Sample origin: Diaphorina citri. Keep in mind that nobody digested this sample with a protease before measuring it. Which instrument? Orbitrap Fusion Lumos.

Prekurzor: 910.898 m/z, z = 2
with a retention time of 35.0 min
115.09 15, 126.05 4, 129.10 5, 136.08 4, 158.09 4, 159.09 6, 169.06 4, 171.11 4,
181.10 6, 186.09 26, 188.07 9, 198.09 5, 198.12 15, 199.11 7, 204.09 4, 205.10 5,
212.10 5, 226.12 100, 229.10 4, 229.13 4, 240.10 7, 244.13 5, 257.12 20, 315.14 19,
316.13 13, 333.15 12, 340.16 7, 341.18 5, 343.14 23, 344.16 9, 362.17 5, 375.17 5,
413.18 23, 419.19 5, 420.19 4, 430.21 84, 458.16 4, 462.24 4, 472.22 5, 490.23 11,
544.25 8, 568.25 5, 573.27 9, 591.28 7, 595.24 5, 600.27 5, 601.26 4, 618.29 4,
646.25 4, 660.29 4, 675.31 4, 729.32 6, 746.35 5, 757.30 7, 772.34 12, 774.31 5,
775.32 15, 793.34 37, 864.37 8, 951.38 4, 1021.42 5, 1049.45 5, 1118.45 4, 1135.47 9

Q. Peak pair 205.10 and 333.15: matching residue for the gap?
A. Subtraction gives 128.05, which matches the residue mass of glutamine (Q) (128.06).

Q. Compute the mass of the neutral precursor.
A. 1819.781 Da [(m/z − 1.00728) × 2].

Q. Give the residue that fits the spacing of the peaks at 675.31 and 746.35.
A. A difference of 71.04 is observed; it matches alanine (A), residue mass 71.04.

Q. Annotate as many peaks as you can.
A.
  136.08 immonium Y
  158.09 a2
  159.09 immonium W
  169.06 b2-NH3
  186.09 b2
  205.10 y1
  229.13 a3
  240.10 b3-NH3
  257.12 b3
  315.14 y2-H2O
  316.13 y2-NH3
  333.15 y2
  340.16 internal NPQ
  341.18 internal AAPT
  343.14 internal PMN
  344.16 internal PTY-H2O
  362.17 internal PTY
  413.18 y3-NH3
  419.19 internal PTYG
  430.21 y3
  490.23 internal PTYGA
  544.25 y4
  568.25 internal PMNPQ
  591.28 internal PTYGAT
  600.27 b6-H2O
  601.26 b6-NH3
  618.29 b6
  675.31 b7
  729.32 b8-NH3
  746.35 b8
  772.34 y6
  1049.45 b11

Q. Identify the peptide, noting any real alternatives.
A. NAAPTYGATSDPMNPQW
Reliability: 99%

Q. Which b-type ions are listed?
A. b2, b3, b6, b7, b8 and b11.

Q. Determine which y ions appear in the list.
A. y1, y2, y3, y4 and y6.

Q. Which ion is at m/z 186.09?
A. That peak, m/z 186.09, is b2: the first 2 residues (NA), charge 1+.

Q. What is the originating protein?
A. DnaJ homolog subfamily C member 5 isoform X1 (LOC103514041, A0A1S3D9B3), residues 225 to 241.